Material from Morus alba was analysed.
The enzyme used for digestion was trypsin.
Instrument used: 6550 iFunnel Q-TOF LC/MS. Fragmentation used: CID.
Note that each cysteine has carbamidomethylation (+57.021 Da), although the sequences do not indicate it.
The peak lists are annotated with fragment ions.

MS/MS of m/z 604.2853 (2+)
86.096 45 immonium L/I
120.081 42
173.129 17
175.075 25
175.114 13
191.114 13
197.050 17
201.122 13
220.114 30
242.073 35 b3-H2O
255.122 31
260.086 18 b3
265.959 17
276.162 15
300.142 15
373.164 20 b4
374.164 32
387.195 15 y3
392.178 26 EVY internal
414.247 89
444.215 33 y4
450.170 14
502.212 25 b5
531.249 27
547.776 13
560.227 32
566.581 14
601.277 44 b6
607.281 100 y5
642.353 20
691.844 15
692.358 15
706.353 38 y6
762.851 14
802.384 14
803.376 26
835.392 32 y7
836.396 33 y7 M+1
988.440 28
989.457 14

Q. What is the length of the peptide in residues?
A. Peptide length = 11 residues.

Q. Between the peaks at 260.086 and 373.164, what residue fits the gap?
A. The gap comes to 113.078. The residue that fits is leucine or isoleucine (L/I), residue mass 113.084.

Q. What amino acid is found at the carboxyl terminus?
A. R (arginine).

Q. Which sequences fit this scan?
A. DSGLEVYGPDR
Confidence: very high

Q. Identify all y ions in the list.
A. y3, y4, y5, y6 and y7.

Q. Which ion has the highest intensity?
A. The annotation at m/z 607.281 is y5, which stands for the last 5 residues (YGPDR), charge 1+.